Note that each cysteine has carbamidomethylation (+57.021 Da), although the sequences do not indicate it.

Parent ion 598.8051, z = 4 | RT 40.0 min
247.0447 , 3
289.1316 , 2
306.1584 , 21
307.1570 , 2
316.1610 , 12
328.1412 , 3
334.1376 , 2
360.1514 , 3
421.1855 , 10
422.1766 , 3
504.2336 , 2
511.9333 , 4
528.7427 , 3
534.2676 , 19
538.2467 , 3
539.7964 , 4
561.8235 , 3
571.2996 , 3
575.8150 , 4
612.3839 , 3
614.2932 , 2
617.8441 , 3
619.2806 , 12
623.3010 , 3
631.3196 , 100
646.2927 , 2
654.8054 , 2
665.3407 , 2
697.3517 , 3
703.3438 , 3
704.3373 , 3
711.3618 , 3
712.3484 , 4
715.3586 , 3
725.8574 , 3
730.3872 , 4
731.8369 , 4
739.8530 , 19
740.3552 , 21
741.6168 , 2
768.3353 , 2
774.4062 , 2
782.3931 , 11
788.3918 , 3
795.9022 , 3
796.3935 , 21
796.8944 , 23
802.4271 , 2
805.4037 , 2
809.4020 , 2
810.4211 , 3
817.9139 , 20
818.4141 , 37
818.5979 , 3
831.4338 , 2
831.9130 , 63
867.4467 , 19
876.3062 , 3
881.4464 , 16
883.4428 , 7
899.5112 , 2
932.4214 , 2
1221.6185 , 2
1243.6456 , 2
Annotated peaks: y(2)-NH3 (289.13), y(2) (306.16), y(5)-H2O^2 (307.16), y(5)^2 (316.16), y(3) (421.19), b(8)-H2O^2 (504.23), y(4) (534.27), y(5)-NH3 (614.29), b(10)^2 (619.28), y(5) (631.32), b(11)-NH3^2 (646.29), b(11)^2 (654.81), y(6) (730.39), b(13)^2 (739.85), b(13)^2 M+1 (740.36), b(14)^2 (796.39), b(14)^2 M+1 (796.89), b(15)^2 (831.91), b(16)^2 (881.45)
ID: AYYDAERRPDAIGLAVPLDMR
Match confidence: 0.99
Mods: none
Elemental formula: C105H166N30O32S
Theoretical neutral mass: 2391.2005 Da
Error: -3.8 ppm
Protein's organism: Mycobacterium phage

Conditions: The biological source of the sample is Mycobacterium phage Bxb1. Proteolysis was carried out with trypsin. The spectra were recorded on timsTOF Pro 2.